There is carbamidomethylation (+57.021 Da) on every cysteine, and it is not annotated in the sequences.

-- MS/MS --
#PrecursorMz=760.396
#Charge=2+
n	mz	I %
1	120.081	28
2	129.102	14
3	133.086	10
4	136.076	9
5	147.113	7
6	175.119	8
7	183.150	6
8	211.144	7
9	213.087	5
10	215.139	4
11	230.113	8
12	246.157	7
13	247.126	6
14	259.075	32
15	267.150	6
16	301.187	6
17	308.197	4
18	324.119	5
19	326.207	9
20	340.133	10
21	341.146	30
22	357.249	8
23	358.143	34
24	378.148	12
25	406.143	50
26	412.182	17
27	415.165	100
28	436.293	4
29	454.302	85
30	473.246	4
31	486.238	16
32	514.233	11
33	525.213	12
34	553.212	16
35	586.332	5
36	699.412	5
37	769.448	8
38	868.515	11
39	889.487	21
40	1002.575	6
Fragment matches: 147.113 = y1 +K | 357.249 = y3 +PI | 454.302 = y4 +P | 769.448 = y7 +SLD | 868.515 = y8 +V | 259.075 = b2 +[-17.0265]-QM[+15.9949] | 406.143 = b3 +F | 553.212 = b4 +F | 129.102 = y1-H2O | 436.293 = y4-H2O | 378.148 = a3 | 308.197 = internal PPI | 120.081 = imm. F
Ranked matches:
* [-17.0265]-QM[+15.9949]FFVVSLDPPIK: 99%
Formula: C73H110N14O19S
Calculated monoisotopic mass: 1518.7792 Da
Share of listed intensity explained: 43%
Bond coverage: 8 of 12
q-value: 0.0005
Measured neutral mass: 1518.777 Da

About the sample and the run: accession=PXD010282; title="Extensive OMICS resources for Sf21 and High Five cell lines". Organisms in this study: Spodoptera frugiperda and Trichoplusia ni. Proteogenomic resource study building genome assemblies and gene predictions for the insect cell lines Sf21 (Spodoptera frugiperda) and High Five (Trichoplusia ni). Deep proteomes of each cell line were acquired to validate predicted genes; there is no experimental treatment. The sample: strain: Sf21; material: cells; extract: tryptic peptides, high pH reversed-phase prefractionated; method: MaxQuant Andromeda peak list, HCD FTMS. Peptides were generated by digestion with trypsin. These are deconvoluted peaks, so an ion of higher charge, the precursor included, can appear at its 1+ m/z.